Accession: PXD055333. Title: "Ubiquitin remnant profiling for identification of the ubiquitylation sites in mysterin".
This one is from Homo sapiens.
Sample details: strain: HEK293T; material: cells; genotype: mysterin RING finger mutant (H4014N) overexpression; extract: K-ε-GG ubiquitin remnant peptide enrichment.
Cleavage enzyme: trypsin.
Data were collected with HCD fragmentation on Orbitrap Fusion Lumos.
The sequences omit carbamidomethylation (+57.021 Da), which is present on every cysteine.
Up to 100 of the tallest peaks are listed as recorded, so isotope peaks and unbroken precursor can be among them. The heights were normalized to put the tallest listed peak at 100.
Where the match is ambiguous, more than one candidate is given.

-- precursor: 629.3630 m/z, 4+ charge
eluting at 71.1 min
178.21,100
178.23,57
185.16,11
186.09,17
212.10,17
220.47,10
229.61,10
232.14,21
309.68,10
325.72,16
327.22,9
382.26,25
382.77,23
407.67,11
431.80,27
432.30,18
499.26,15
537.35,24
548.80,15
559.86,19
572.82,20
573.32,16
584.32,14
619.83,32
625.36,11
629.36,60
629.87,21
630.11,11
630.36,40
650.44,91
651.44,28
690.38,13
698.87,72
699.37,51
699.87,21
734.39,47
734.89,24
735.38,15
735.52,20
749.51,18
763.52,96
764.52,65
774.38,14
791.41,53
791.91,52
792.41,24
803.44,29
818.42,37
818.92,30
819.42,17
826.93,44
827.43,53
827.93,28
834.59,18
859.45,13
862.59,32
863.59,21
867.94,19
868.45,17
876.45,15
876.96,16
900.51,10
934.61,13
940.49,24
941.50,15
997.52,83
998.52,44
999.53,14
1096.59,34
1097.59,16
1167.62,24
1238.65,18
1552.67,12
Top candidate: GRLPLLLVANAGTAAVGHTDK[GG]IGR
Certainty: confident
Modified residues: a diglycine remnant of ubiquitin on K21
Chemical formula: C109H188N36O32
Theoretical neutral mass: 2513.4190 Da
Cleavages seen: 15 of 23
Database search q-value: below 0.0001
Order not fixed by the main ion series: G1-L3, P4-L5, G12-T13, T19-I22, G23-R24
Peak annotations:
763.52  b7
650.44  b6
997.52  y8
698.87  y13^2+
764.52  b7 13C
791.41  y15^2+
827.43  y16^2+ 13C
791.91  y15^2+ 13C
699.37  y13^2+ 13C
734.39  y14^2+
998.52  y8 13C
826.93  y16^2+
818.42  y16-NH3^2+
1096.59  y9
619.83  y11^2+
862.59  b8
818.92  y16-NH3^2+ 13C
803.44  y6
651.44  b6 13C
827.93  y16^2+ 13C2
431.80  b8^2+
382.26  b7^2+
1167.62  y10
734.89  y14^2+ 13C
940.49  y7
537.35  b5
792.41  y15^2+ 13C2
382.77  b7^2+ 13C
232.14  y2
699.87  y13^2+ 13C2
863.59  b8 13C
735.52  a7
867.94  y17-NH3^2+
559.86  b11^2+
432.30  b8^2+ 13C
1238.65  y11
186.09  int. AN
868.45  y17-NH3^2+ 13C
819.42  y16-NH3^2+ 13C2
325.72  b6^2+
1097.59  y9 13C
548.80  y9^2+
876.45  y17^2+
499.26  y8^2+
941.50  y7 13C
584.32  y10^2+
327.22  b3